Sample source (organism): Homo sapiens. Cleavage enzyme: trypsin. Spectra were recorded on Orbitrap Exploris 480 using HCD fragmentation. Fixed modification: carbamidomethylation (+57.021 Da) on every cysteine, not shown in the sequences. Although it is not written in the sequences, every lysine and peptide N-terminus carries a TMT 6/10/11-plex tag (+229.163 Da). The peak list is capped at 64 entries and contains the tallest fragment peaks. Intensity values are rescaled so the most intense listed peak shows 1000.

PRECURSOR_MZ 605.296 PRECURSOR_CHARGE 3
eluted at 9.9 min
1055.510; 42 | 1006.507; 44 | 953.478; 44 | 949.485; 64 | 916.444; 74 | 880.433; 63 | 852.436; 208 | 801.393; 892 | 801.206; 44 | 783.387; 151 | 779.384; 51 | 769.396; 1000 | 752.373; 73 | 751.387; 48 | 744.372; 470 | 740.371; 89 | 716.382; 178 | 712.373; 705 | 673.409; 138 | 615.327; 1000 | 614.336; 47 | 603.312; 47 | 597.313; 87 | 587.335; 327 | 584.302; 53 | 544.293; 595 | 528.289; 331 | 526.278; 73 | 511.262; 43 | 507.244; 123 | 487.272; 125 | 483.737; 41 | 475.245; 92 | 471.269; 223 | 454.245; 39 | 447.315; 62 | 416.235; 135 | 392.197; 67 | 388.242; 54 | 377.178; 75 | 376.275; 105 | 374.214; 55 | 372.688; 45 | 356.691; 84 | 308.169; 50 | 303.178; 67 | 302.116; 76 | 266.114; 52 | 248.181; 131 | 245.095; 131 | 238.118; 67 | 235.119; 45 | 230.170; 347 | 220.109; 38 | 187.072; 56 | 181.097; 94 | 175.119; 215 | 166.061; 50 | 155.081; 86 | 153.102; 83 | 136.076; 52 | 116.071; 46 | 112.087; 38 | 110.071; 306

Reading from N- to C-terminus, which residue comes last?
Arginine [R].

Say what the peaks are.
[(175.119, "y(1)"), (303.178, "y(3)"), (374.214, "y(4)"), (471.269, "y(5)"), (528.289, "y(6)"), (712.373, "y(8)"), (356.691, "y(8)++"), (769.396, "y(9)"), (507.244, "y(11)++"), (416.235, "b(2)"), (487.272, "b(3)"), (544.293, "b(4)"), (615.327, "b(5)"), (744.372, "b(6)"), (801.393, "b(7)"), (454.245, "y(5)-NH3"), (511.262, "y(6)-NH3"), (751.387, "y(9)-H2O"), (752.373, "y(9)-NH3"), (852.436, "y(10)-CH4SO"), (949.485, "y(11)-CH4SO"), (475.245, "y(11)-CH4SO++"), (1006.507, "y(12)-CH4SO"), (526.278, "b(4)-H2O"), (783.387, "b(7)-H2O"), (880.433, "b(8)-H2O"), (388.242, "a(2)"), (587.335, "a(5)"), (716.382, "a(6)"), (155.081, "int(GP)"), (187.072, "int(Q[Deamidated]G)"), (245.095, "int(PM[Oxidation])"), (302.116, "int(GPM[Oxidation])"), (112.087, "imm(R-NH3)"), (230.170, "cleaved tag")]

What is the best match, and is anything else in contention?
* GEAGAQ[Deamidated]GPM[Oxidation]GPSGPAGAR, probability 85%
* GEAGAQ[Deamidated]GP[Oxidation]MGPSGPAGAR, probability 10%
Too few site-determining ions to place the modification firmly.

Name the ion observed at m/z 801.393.
The identity of the m/z 801.393 peak is b(7): the first 7 residues (GEAGAQG), charge 1+.

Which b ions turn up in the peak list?
b2, b3, b4, b5, b6 and b7.

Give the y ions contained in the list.
y1, y3, y4, y5, y6, y8, y9 and y11.